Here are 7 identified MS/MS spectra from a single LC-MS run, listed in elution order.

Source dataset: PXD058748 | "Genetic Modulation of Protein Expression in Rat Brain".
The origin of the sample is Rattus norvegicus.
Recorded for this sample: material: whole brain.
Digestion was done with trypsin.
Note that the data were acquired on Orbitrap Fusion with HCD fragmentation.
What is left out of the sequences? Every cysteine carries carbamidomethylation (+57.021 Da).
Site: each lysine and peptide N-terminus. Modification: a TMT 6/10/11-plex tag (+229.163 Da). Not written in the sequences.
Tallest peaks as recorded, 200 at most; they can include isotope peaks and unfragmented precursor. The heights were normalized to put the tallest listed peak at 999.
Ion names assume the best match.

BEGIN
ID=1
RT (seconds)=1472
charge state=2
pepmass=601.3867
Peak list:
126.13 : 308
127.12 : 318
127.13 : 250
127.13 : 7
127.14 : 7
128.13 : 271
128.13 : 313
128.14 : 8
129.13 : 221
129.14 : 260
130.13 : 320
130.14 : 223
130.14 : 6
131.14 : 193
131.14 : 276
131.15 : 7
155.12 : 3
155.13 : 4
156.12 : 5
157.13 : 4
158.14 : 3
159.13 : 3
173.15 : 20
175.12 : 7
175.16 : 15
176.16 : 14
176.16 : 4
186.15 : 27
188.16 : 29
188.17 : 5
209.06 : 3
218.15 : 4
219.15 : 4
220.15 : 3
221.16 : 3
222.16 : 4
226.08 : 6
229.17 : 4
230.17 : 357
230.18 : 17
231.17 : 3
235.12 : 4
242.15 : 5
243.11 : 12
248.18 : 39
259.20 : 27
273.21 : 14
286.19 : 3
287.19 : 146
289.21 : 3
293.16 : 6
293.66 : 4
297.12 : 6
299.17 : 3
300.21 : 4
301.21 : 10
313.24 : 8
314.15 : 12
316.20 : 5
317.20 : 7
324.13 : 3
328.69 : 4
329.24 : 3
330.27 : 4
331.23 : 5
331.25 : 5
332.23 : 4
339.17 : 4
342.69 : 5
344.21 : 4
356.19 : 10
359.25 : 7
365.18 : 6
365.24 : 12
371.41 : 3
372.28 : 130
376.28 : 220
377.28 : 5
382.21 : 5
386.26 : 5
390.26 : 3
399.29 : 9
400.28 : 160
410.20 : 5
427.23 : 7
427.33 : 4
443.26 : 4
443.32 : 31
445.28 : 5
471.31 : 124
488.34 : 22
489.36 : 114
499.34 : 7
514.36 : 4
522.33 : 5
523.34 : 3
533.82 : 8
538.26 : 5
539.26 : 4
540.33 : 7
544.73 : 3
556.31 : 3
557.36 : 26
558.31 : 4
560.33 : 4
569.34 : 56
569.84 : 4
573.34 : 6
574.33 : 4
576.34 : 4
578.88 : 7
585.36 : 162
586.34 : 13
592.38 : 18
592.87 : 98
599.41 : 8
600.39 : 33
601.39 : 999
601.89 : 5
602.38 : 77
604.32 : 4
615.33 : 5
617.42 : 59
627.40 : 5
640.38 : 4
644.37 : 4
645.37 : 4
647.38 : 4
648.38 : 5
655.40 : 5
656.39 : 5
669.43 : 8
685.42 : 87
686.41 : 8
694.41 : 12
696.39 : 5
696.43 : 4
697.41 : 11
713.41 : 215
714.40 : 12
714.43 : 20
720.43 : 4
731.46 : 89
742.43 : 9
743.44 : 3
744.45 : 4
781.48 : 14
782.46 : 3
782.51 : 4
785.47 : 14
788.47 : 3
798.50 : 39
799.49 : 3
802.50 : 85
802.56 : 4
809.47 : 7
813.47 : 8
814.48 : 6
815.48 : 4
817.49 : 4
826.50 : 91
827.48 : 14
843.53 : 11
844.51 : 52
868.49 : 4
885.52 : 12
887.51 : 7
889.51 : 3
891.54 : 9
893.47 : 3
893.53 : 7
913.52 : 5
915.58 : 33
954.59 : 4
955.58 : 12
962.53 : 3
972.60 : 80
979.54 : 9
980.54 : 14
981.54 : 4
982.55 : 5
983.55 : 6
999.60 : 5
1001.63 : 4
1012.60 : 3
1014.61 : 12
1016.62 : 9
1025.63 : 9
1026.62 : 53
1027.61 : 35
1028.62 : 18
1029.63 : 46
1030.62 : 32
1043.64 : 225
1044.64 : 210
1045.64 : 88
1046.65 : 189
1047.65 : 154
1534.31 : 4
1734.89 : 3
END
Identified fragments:
126.13,reporter ion
127.12,reporter ion
127.13,reporter ion
127.13,reporter ion
127.14,reporter ion
128.13,reporter ion
128.13,reporter ion
128.14,reporter ion
129.13,reporter ion
129.14,reporter ion
130.13,reporter ion
130.14,reporter ion
130.14,reporter ion
131.14,reporter ion
131.14,reporter ion
131.15,reporter ion
230.17,whole tag
231.17,whole tag M+1
242.15,int QL
243.11,int NQ
259.20,a1
287.19,b1
299.17,int LAN
314.15,int ANQ
356.19,int NQL
359.25,y1-NH3
372.28,a2
376.28,y1
377.28,y1 M+1
400.28,b2
427.23,int LANQ
443.32,a3
471.31,b3
489.36,y2
557.36,a4
585.36,b4
592.38,precursor-H2O++
592.87,precursor-NH3++
599.41,y3-H2O
601.39,precursor++
601.89,precursor++ M+1
617.42,y3
685.42,a5
696.39,b5-NH3
713.41,b5
714.43,y4-NH3
731.46,y4
785.47,y5-NH3
798.50,a6
802.50,y5
809.47,b6-NH3
826.50,b6
915.58,y6
Possible identities:
1. GLANQLK 0.99
Calculated monoisotopic mass: 1200.7596 Da

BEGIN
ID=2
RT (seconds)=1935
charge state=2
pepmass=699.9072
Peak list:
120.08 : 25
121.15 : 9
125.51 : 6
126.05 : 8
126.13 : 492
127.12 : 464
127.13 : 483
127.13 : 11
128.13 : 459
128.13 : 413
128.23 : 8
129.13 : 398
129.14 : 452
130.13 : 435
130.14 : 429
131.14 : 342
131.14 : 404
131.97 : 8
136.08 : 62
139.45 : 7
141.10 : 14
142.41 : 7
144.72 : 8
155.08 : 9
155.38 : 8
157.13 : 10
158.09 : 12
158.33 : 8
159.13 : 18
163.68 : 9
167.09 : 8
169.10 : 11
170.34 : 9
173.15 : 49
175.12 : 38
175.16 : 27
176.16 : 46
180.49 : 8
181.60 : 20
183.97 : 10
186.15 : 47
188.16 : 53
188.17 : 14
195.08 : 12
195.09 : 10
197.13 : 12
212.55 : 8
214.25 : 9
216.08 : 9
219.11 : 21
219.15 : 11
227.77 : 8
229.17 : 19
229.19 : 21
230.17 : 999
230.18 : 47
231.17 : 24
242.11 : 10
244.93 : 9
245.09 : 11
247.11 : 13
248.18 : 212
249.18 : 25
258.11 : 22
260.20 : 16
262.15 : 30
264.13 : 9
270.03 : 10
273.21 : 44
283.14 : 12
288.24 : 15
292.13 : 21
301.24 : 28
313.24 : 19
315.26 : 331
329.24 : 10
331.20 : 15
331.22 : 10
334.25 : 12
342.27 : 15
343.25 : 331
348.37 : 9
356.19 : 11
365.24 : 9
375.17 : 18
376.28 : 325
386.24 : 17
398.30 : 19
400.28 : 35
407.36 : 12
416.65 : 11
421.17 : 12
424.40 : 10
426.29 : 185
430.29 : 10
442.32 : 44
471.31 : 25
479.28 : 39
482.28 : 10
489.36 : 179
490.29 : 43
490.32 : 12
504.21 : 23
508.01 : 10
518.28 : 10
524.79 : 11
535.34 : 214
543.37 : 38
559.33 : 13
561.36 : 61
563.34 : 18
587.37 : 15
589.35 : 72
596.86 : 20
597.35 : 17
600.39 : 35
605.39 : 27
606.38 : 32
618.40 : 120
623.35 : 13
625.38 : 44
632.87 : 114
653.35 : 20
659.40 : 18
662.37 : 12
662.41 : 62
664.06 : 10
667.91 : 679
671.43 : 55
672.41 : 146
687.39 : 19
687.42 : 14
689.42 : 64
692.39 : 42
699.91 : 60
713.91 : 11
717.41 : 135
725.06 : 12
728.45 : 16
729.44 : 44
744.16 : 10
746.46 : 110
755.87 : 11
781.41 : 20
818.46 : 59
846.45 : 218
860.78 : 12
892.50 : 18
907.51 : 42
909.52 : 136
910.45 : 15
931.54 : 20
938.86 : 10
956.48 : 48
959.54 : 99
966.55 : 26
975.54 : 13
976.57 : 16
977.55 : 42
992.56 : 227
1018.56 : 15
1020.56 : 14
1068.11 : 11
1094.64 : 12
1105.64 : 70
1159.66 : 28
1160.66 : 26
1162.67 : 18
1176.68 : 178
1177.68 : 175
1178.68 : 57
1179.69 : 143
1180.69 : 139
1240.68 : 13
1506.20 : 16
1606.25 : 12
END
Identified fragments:
126.13,reporter ion
127.12,reporter ion
127.13,reporter ion
127.13,reporter ion
128.13,reporter ion
128.13,reporter ion
129.13,reporter ion
129.14,reporter ion
130.13,reporter ion
130.14,reporter ion
131.14,reporter ion
131.14,reporter ion
136.08,imm. Y
230.17,whole tag
231.17,whole tag M+1
315.26,a1
343.25,b1
376.28,y1
421.17,int YQE
426.29,b2-CH4SO
489.36,y2
490.29,b2
589.35,b3-CH4SO
600.39,y3-H2O
618.40,y3
653.35,b3
667.91,precursor-CH4SO++
699.91,precursor++
717.41,b4-CH4SO
728.45,y4-H2O
729.44,y4-NH3
746.46,y4
781.41,b4
846.45,b5-CH4SO
892.50,y5-NH3
909.52,y5
910.45,b5
959.54,b6-CH4SO
992.56,y6-CH4SO
Possible identities:
1. LM(ox)YQELK 0.99
Calculated monoisotopic mass: 1397.7994 Da

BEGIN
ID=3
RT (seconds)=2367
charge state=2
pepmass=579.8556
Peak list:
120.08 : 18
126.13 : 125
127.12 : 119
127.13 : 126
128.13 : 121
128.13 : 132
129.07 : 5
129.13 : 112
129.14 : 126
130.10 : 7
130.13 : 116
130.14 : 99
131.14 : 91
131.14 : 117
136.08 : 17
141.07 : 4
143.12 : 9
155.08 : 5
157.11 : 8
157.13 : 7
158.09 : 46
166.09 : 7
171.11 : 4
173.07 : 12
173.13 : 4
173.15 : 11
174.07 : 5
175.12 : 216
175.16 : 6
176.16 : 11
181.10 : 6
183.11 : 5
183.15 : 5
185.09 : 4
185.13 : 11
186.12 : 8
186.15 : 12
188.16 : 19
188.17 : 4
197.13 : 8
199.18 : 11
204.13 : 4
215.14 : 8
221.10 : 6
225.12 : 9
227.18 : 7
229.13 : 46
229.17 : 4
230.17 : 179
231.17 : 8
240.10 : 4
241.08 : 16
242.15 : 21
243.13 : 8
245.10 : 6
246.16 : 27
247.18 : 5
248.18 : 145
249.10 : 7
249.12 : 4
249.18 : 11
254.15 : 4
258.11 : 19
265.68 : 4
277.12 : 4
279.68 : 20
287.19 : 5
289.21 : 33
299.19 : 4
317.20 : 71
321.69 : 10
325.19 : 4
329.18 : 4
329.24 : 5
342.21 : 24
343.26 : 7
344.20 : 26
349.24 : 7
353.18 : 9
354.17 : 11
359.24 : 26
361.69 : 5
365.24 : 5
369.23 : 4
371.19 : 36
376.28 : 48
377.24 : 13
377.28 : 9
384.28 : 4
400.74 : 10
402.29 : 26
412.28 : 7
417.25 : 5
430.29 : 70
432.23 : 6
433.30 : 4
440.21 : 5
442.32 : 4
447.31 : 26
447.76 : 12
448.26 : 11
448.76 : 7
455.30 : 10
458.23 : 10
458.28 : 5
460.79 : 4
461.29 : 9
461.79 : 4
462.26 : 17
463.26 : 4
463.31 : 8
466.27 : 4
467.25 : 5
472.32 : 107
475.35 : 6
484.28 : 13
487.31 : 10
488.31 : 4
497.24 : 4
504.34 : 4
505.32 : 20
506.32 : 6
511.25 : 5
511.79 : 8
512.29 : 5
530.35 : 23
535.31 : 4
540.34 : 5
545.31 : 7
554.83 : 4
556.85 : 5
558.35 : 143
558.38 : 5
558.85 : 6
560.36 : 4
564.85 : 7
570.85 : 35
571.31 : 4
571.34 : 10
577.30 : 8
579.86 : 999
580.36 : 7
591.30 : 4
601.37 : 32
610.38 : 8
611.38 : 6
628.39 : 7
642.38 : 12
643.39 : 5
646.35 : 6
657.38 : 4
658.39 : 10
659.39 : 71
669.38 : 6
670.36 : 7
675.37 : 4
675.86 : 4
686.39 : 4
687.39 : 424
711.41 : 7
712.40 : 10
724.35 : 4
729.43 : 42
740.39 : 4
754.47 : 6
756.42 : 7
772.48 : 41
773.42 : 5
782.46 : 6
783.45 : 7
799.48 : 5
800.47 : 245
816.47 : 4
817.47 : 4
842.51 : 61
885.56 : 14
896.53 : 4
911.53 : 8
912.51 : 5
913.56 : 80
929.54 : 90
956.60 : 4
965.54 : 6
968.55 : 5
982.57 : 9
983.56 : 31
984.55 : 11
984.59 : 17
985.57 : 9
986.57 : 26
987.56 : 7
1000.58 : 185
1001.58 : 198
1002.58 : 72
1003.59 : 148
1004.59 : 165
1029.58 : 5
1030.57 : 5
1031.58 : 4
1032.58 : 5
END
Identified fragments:
126.13,reporter ion
127.12,reporter ion
127.13,reporter ion
128.13,reporter ion
128.13,reporter ion
129.13,reporter ion
129.14,reporter ion
130.13,reporter ion
130.14,reporter ion
131.14,reporter ion
131.14,reporter ion
157.11,y1-H2O
157.13,int LA-CO
158.09,y1-NH3
175.12,y1
185.13,int LA
199.18,int LL-CO
215.14,int EL-CO
225.12,int EL-H2O
227.18,int LL
229.13,y2-NH3
230.17,whole tag
231.17,whole tag M+1
240.10,int QE-H2O
242.15,int LQ
243.13,int EL
246.16,y2
258.11,int QE
289.21,a1
317.20,b1
342.21,y3-NH3
353.18,int LQE-H2O
359.24,y3
371.19,int LQE
402.29,a2
412.28,b2-H2O
430.29,b2
455.30,y4-NH3
472.32,y4
484.28,int LQEL
530.35,a3
540.34,b3-H2O
558.35,b3
570.85,precursor-H2O++
571.34,precursor-NH3++
579.86,precursor++
580.36,precursor++ M+1
601.37,y5
659.39,a4
669.38,b4-H2O
670.36,b4-NH3
687.39,b4
711.41,y6-H2O
712.40,y6-NH3
729.43,y6
772.48,a5
782.46,b5-H2O
783.45,b5-NH3
800.47,b5
842.51,y7
885.56,a6
896.53,b6-NH3
913.56,b6
956.60,a7
984.59,b7
Possible identities:
1. SLQELLAR 0.99
Calculated monoisotopic mass: 1157.6971 Da

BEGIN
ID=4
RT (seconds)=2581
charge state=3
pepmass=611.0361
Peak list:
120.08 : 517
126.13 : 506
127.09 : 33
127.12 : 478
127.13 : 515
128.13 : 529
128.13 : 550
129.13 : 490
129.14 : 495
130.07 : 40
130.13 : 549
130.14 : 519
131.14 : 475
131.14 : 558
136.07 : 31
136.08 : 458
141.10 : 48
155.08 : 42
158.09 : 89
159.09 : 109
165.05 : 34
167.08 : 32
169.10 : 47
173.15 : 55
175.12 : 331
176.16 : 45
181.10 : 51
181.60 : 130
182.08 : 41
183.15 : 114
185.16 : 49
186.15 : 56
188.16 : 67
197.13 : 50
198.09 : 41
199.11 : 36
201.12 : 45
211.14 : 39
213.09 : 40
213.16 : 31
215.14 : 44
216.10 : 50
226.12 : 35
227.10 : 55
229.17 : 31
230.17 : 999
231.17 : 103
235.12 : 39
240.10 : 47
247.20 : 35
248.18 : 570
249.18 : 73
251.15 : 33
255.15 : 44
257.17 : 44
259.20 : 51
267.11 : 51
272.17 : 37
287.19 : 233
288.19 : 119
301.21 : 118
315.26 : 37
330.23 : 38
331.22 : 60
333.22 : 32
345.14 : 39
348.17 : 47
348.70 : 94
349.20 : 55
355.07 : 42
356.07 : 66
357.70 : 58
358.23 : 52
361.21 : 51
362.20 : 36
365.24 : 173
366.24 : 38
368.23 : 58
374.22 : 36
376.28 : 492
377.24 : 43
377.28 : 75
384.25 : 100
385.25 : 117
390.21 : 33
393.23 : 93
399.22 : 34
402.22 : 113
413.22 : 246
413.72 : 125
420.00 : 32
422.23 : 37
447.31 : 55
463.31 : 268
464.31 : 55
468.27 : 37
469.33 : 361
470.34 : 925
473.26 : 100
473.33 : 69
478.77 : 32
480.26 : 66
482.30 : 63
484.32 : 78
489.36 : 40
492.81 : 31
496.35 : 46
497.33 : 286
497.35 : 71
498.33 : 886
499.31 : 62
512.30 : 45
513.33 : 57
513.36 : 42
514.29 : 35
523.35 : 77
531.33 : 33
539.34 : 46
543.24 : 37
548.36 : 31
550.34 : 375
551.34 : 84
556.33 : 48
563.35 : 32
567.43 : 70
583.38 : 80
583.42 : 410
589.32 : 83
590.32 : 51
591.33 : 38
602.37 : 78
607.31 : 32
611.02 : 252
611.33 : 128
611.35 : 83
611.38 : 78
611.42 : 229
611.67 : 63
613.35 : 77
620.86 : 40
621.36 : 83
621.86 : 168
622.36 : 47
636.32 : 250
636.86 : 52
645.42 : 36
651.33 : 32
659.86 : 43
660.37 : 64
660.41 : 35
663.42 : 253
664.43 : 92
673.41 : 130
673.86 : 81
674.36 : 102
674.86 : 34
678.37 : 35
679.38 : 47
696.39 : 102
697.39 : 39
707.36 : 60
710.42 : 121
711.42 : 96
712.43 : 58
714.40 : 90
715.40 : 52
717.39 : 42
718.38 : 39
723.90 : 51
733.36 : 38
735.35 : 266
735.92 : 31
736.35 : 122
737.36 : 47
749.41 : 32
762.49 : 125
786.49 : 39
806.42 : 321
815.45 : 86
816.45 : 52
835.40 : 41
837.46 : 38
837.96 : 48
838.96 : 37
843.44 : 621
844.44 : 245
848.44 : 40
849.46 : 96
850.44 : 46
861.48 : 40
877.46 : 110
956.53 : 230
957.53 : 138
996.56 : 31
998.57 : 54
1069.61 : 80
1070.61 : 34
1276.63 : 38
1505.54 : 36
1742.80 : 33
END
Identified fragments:
126.13,reporter ion
127.12,reporter ion
127.13,reporter ion
128.13,reporter ion
128.13,reporter ion
129.13,reporter ion
129.14,reporter ion
130.13,reporter ion
130.14,reporter ion
131.14,reporter ion
131.14,reporter ion
230.17,whole tag
231.17,whole tag M+1
301.21,b1
376.28,y1
377.28,y1 M+1
463.31,y2
464.31,y2 M+1
499.31,b3
550.34,y3
551.34,y3 M+1
556.33,b4
613.35,b5
645.42,y4-H2O
663.42,y4
664.43,y4 M+1
696.39,b6-H2O
697.39,b6-H2O M+1
714.40,b6
715.40,b6 M+1
762.49,y5
815.45,a7
816.45,a7 M+1
843.44,b7
844.44,b7 M+1
956.53,b8
957.53,b8 M+1
1069.61,b9
1070.61,b9 M+1
Possible identities:
1. APTGGTELLVLSSK 0.99
Calculated monoisotopic mass: 1830.0868 Da

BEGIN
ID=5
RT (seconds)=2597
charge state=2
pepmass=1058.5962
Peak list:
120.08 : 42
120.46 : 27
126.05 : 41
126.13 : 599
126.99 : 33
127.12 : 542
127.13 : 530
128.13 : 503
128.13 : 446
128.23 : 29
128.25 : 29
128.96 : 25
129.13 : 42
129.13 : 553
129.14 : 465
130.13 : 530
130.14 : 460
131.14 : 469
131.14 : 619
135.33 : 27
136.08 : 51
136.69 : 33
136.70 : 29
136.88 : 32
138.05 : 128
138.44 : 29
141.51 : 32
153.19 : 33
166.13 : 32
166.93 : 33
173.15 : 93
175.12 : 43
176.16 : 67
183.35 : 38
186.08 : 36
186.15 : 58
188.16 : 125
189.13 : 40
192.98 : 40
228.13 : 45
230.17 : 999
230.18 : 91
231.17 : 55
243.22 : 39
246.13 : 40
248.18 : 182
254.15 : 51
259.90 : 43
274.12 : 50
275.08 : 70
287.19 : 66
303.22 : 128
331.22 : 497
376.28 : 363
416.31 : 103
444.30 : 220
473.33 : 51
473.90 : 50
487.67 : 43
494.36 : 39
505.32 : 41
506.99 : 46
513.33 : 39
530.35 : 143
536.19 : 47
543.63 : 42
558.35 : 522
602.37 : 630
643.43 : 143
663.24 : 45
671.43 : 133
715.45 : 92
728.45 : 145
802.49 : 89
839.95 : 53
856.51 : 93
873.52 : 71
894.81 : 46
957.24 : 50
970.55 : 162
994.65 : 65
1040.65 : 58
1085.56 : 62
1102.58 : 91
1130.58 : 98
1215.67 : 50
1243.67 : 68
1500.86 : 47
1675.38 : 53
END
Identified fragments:
126.13,reporter ion
127.12,reporter ion
127.13,reporter ion
128.13,reporter ion
128.13,reporter ion
129.13,reporter ion
129.13,reporter ion
129.14,reporter ion
130.13,reporter ion
130.14,reporter ion
131.14,reporter ion
131.14,reporter ion
228.13,int LN
230.17,whole tag
231.17,whole tag M+1
246.13,int CI-CO
274.12,int CI
275.08,int NC
303.22,a1
331.22,b1
376.28,y1
416.31,a2
444.30,b2
505.32,y2
530.35,a3
558.35,b3
602.37,y3
643.43,a4
671.43,b4
715.45,y4
728.45,b5
802.49,y5
856.51,b6
873.52,y6
970.55,b7
1102.58,a8
1130.58,b8
1215.67,a9
1243.67,b9
Possible identities:
1. TLNLGQNCIASLPEK 0.99
Calculated monoisotopic mass: 2115.1764 Da

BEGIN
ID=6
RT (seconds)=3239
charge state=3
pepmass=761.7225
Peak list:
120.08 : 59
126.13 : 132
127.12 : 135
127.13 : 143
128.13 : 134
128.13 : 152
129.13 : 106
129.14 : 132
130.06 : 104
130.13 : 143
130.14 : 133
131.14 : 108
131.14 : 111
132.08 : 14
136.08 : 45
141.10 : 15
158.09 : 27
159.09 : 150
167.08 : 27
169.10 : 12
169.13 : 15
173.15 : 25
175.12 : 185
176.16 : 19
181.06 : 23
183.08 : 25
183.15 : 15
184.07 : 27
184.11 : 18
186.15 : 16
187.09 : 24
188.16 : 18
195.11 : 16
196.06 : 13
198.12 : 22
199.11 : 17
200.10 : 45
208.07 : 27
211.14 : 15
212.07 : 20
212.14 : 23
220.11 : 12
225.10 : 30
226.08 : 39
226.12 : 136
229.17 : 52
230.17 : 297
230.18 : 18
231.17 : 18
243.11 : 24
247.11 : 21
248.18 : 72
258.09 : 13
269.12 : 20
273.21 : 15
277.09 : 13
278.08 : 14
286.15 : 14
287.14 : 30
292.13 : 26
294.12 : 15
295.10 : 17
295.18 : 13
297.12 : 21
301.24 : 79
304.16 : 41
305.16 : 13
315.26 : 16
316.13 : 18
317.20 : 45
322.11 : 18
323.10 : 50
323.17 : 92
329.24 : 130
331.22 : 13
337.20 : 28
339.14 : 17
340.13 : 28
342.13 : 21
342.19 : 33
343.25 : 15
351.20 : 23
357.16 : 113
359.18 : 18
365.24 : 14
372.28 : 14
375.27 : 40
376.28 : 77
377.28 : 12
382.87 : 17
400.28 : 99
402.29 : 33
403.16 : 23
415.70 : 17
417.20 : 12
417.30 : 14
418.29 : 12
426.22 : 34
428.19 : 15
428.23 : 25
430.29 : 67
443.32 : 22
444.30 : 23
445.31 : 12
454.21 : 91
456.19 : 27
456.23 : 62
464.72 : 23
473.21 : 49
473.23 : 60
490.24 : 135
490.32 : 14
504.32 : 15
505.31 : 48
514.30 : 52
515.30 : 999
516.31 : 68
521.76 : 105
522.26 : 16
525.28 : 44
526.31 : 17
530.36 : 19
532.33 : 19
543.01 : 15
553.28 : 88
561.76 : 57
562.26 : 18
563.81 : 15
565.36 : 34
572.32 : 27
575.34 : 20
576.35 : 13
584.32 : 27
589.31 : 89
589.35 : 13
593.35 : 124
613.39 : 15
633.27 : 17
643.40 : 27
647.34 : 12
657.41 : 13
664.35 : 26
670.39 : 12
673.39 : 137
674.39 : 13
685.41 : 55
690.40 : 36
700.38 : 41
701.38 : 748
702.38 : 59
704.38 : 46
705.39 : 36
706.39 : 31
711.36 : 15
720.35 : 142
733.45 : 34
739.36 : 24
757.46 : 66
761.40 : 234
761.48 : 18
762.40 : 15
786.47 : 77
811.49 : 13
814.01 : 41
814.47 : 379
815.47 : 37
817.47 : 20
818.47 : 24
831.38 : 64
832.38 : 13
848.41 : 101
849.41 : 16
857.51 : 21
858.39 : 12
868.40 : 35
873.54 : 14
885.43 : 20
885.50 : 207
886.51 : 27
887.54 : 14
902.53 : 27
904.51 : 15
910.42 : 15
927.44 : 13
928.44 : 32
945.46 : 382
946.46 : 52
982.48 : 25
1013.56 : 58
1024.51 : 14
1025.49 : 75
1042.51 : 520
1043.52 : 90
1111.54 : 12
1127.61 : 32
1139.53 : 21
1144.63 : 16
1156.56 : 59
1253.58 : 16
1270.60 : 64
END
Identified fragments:
126.13,reporter ion
127.12,reporter ion
127.13,reporter ion
128.13,reporter ion
128.13,reporter ion
129.13,reporter ion
129.14,reporter ion
130.13,reporter ion
130.14,reporter ion
131.14,reporter ion
131.14,reporter ion
158.09,y1-NH3
159.09,imm. W
175.12,y1
195.11,int PP
198.12,int PQ-CO
200.10,int AQ
226.12,int PQ
230.17,whole tag
231.17,whole tag M+1
243.11,int QN
286.15,y2-H2O
287.14,y2-NH3
301.24,a1
304.16,y2
316.13,int WE
323.17,int PPQ
329.24,b1
357.16,int PQM
359.18,int QMV
372.28,a2
400.28,b2
415.70,y6-H2O++
417.20,int MVW
428.19,int AQNN
454.21,int PPQM
456.23,int PQMV
464.72,y7-NH3++
473.21,y3-NH3
473.23,y7++
490.24,y3
515.30,b3
516.31,b3 M+1
521.76,y8++
522.26,y8++ M+1
553.28,int PPQMV
589.31,y4
673.39,a4
674.39,a4 M+1
701.38,b4
702.38,b4 M+1
720.35,y5
739.36,int PPQMVW
786.47,a5
814.47,b5
815.47,b5 M+1
831.38,y6-NH3
832.38,y6-NH3 M+1
848.41,y6
849.41,y6 M+1
857.51,a6
885.50,b6
886.51,b6 M+1
927.44,y7-H2O
928.44,y7-NH3
945.46,y7
946.46,y7 M+1
1013.56,b7
1024.51,y8-H2O
1025.49,y8-NH3
1042.51,y8
1043.52,y8 M+1
1127.61,b8
1139.53,y9-NH3
1156.56,y9
1253.58,y10-NH3
1270.60,y10
Possible identities:
1. VADWLAQNNPPQMVWER 0.99
Calculated monoisotopic mass: 2282.1469 Da

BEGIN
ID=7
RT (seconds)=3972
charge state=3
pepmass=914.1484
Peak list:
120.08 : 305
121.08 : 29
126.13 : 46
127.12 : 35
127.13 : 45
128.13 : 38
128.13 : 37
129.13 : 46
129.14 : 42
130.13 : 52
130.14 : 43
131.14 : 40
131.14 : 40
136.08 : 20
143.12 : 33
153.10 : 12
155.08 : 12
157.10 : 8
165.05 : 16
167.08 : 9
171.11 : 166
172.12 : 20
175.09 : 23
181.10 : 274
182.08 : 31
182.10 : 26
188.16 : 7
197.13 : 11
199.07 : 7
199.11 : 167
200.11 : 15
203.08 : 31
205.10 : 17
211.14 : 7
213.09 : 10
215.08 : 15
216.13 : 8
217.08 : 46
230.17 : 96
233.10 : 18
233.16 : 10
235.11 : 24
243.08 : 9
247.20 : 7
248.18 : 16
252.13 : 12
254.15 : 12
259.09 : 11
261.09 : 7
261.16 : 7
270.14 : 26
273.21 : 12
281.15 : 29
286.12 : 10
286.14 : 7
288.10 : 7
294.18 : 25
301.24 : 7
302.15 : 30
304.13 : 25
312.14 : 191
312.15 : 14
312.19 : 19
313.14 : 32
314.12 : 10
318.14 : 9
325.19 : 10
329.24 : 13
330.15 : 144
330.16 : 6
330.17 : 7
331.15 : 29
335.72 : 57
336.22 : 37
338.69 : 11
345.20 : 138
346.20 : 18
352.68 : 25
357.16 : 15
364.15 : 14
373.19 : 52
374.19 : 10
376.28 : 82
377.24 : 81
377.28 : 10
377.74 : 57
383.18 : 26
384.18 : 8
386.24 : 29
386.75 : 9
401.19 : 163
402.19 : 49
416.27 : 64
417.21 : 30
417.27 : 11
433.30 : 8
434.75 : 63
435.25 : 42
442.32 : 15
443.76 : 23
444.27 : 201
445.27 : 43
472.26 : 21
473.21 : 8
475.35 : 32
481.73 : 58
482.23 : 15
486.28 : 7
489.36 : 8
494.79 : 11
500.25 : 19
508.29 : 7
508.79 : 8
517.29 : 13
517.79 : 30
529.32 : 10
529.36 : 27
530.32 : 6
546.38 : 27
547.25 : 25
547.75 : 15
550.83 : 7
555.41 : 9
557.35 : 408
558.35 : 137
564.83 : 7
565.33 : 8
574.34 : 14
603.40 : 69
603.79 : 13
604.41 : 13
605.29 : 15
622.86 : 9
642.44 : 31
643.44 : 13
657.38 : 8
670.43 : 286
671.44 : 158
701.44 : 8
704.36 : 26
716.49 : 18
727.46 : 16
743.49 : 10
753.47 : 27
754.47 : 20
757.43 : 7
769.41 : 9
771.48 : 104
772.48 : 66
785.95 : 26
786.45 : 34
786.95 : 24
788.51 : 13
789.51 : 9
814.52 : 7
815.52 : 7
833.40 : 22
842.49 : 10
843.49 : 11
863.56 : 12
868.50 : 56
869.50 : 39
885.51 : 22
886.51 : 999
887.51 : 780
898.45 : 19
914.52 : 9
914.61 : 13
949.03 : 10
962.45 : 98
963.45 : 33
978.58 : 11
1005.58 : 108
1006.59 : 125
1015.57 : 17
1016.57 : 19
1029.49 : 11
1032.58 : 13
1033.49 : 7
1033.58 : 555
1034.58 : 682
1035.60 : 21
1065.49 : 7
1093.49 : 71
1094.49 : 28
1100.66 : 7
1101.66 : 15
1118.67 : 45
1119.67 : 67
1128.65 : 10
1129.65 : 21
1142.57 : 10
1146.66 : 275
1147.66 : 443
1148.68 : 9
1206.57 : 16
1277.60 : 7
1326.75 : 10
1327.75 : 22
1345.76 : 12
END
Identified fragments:
120.08,imm. F
121.08,imm. F M+1
126.13,reporter ion
127.12,reporter ion
127.13,reporter ion
128.13,reporter ion
128.13,reporter ion
129.13,reporter ion
129.14,reporter ion
130.13,reporter ion
130.14,reporter ion
131.14,reporter ion
131.14,reporter ion
230.17,whole tag
376.28,y1
377.28,y1 M+1
475.35,y2
529.36,y3-NH3
546.38,y3
603.40,y4
604.41,y4 M+1
605.29,b3
704.36,b4
716.49,y5
769.41,b5-CH4SO
833.40,b5
863.56,y6
898.45,b6-CH4SO
962.45,b6
963.45,b6 M+1
978.58,y7
1029.49,b7-CH4SO
1035.60,y8
1065.49,a7
1093.49,b7
1094.49,b7 M+1
1142.57,b8-CH4SO
1148.68,y9
1206.57,b8
1277.60,b9
Possible identities:
1. NM(ox)NVEEMLASEVLGDFLGAVK 0.90
Calculated monoisotopic mass: 2739.4229 Da